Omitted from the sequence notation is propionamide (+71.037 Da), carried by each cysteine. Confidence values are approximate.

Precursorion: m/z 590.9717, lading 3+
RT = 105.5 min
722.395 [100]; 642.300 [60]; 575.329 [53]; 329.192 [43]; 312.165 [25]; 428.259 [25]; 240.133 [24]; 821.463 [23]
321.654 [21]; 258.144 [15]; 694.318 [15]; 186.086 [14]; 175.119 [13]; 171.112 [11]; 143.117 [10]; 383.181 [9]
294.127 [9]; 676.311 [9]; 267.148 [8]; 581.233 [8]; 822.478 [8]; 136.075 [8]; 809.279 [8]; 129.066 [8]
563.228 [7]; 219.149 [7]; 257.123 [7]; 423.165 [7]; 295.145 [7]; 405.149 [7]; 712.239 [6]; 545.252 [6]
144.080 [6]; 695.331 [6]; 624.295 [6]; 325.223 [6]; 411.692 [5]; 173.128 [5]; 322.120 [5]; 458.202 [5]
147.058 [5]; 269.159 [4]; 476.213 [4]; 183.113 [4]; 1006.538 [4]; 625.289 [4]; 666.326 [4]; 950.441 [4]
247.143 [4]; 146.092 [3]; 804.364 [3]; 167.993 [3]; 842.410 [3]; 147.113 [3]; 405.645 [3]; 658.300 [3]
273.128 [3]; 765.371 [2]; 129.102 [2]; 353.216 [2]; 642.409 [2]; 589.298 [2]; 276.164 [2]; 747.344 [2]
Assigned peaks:
y1 +R: 175.119
y3 +PG: 329.192
y4 +V: 428.259
y5 +F: 575.329
y6 +F: 722.395
y7 +V: 821.463
y9 +GQ: 1006.538
b2 +CF: 322.120
b3 +T: 423.165
b5 +SA: 581.233
b6 +L: 694.318
b7 +A: 765.371
b9 +GQ: 950.441
y3-17: 312.165
b5-18: 563.228
b6-18: 676.311
b7-18: 747.344
b8-18: 804.364
a1: 147.058
a2: 294.127
a6: 666.326
internal AG: 129.066
internal GQ: 186.086
internal VF-28: 219.149
internal VF: 247.143
internal AGQ: 257.123
internal FF-28: 267.148
internal FF: 295.145
Possible peptides:
1. CFTSALAGQVFFVPGR [99%]
PTMs: only the fixed ones
Chemical formula: C82H123N21O21S
Cleavages seen: 11 of 15
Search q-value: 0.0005
Taxon: Homo sapiens
Precursor neutral mass: 1769.893 Da

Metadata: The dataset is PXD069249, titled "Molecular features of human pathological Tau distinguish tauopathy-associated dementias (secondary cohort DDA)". Species of origin: Homo sapiens. Pathological Tau was isolated from post-mortem brain tissue of people with different tauopathies to find disease-specific molecular features. This subset compares progressive supranuclear palsy, corticobasal degeneration and Pick's disease in one brain region (Brodmann area 39). Recorded for this sample: material: brain tissue, Brodmann area 39; extract: sarkosyl-insoluble fraction; clinical group: progressive supranuclear palsy. Protein cleavage by trypsin. Instrument: Q Exactive HF, HCD.